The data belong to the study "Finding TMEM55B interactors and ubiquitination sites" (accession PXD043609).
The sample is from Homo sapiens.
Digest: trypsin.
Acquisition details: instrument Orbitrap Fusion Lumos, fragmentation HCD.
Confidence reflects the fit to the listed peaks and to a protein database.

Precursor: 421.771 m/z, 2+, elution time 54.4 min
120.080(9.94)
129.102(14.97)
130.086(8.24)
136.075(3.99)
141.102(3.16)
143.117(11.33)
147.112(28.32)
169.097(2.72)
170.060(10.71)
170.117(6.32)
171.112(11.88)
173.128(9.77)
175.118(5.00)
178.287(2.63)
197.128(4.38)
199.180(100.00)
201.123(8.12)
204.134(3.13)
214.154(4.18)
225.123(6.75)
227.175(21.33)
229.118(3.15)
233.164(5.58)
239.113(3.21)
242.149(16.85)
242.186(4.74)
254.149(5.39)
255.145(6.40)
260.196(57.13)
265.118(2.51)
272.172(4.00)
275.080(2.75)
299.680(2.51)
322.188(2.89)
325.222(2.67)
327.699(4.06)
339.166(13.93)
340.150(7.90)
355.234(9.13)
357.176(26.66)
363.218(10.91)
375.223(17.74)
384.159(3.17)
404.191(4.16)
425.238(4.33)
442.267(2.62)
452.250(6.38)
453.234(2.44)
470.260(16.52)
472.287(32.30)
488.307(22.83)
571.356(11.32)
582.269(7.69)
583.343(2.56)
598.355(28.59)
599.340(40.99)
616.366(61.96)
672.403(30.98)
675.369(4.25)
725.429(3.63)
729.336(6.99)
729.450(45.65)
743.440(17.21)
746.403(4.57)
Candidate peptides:
#1 LLQLDIK: fairly confident, 90%
#2 ILQIDIK: doubtful, 5%
Mass alone cannot separate the I and L versions.
PTMs: none
Formula: C39H71N9O11
Theoretical neutral mass: 841.5273 Da
Cleavages seen: 6 of 6
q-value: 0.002
Observed mass: 841.527 Da
Termini: one end was not made by the enzyme
Order not fixed by the main ion series: none
Explained peaks (top candidate): 199.18 [a2]; 616.37 [y5]; 260.20 [y2]; 729.45 [y6]; 599.34 [y5-NH3]; 598.36 [y5-H2O]; 147.11 [y1]; 357.18 [int QLD]; 488.31 [y4]; 227.18 [b2]; 375.22 [y3]; 242.15 [int LQ]; 470.26 [int LQLD]; 129.10 [y1-H2O]; 355.23 [b3]; 130.09 [y1-NH3]; 201.12 [int LD-CO]; 242.19 [y2-H2O]; 214.15 [int LQ-CO]; 229.12 [int LD]; 583.34 [b5]; 299.68 [y5-H2O 2+]